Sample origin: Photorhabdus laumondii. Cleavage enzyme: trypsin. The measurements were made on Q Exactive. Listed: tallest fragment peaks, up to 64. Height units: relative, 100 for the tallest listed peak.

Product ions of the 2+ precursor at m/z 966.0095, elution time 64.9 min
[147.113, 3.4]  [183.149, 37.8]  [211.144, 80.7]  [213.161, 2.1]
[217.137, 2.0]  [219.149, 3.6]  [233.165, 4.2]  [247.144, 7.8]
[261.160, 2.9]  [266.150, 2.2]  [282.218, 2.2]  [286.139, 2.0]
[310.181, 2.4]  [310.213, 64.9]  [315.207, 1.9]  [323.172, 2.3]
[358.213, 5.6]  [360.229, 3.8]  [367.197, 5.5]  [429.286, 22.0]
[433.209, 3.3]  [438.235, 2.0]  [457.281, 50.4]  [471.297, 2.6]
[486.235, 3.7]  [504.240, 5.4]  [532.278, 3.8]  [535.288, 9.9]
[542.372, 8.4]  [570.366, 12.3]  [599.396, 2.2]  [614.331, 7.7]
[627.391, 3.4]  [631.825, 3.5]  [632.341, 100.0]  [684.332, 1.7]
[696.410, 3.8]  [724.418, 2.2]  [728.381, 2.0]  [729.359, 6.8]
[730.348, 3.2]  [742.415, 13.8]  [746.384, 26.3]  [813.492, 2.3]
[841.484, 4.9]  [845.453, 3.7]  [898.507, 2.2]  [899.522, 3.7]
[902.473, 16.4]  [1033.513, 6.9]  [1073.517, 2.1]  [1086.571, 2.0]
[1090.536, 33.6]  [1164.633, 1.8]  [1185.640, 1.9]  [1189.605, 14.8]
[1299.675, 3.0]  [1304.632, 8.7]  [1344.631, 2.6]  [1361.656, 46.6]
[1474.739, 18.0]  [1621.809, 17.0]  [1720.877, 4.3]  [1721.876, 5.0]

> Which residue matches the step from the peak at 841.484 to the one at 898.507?
Gap 57.023: glycine (G), residue mass 57.021.

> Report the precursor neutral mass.
Applying (m/z − 1.00728) × 2 yields 1930.004 Da.

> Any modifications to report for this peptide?
No modifications to list.

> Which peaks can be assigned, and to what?
147.11: y1 +K
367.20: y3 +GY
438.24: y4 +A
535.29: y5 +P
632.34: y6 +P
746.38: y7 +N
845.45: y8 +V
902.47: y9 +G
1033.51: y10 +M
1090.54: y11 +G
1189.61: y12 +V
1304.63: y13 +D
1361.66: y14 +G
1474.74: y15 +I
1720.88: y17 +VF
211.14: b2 +PL
310.21: b3 +V
457.28: b4 +F
570.37: b5 +I
627.39: b6 +G
742.42: b7 +D
841.48: b8 +V
898.51: b9 +G
1086.57: b11 +MG
1185.64: b12 +V
1299.68: b13 +N
729.36: y7-NH3
1073.52: y11-NH3
1344.63: y14-NH3
183.15: a2
282.22: a3
429.29: a4
542.37: a5
599.40: a6
813.49: a8
213.16: int LV
219.15: int VF-CO
233.17: int FI-CO
247.14: int VF
261.16: int FI
266.15: int PPA
286.14: int IGD
323.17: int PPAG
360.23: int LVF
433.21: int FIGD
486.24: int PPAGY
1721.88: y17 isotope

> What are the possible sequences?
PLVFIGDVGMGVNPPAGYK
Probability: 99%
Competing matches: none in contention

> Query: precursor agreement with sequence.
Theoretical m/z 966.0084; mass error +1.1 ppm.

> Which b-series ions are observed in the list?
b2, b3, b4, b5, b6, b7, b8, b9, b11, b12 and b13.